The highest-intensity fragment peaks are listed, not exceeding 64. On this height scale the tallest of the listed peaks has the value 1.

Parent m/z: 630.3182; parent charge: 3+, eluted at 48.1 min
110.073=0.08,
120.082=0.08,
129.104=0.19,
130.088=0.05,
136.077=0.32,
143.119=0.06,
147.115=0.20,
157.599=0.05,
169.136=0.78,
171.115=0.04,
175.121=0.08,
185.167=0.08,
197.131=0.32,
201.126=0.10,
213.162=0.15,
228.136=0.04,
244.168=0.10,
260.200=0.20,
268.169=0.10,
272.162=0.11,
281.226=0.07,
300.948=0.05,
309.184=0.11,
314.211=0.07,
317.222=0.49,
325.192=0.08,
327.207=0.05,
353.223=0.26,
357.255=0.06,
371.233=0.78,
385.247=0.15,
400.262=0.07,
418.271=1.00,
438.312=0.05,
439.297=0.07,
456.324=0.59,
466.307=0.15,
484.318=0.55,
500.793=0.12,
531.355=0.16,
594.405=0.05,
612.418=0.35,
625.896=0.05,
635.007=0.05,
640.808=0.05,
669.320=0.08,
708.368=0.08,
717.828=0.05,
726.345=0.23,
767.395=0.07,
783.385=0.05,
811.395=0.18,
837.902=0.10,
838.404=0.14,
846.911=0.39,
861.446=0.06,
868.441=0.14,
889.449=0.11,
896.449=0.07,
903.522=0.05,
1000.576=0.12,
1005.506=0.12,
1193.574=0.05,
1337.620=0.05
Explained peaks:
169.136  a2
846.911  y16++
197.131  b2
726.345  y13++
811.395  y15++
838.404  y16-NH3++
868.441  y7
1005.506  y8
268.169  b3
837.902  y16-H2O++
669.320  y12++
120.082  imm(F)
175.121  y1
325.192  b4
110.073  imm(H)
896.449  y17++
767.395  y6
1193.574  y10
1337.620  y12
717.828  y13-NH3++
640.808  y11++
228.136  internal VAG
Candidates:
#1 PVAGINGSGMHTNMSLFR [99%]
PTMs: none
Molecular formula: C80H129N25O24S2
Precursor mass error: +12.9 ppm
Cleavages seen: 12 of 17
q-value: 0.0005
Order taken from the database: G9-M10, N13-F17

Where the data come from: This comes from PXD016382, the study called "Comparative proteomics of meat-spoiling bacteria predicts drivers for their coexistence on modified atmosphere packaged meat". Sample details: material: bacterial cells; medium: meat simulation medium; time: exponential growth phase. Protease for the digest: trypsin. The mass spectrometer used was Q Exactive HF-X, with HCD as the fragmentation method.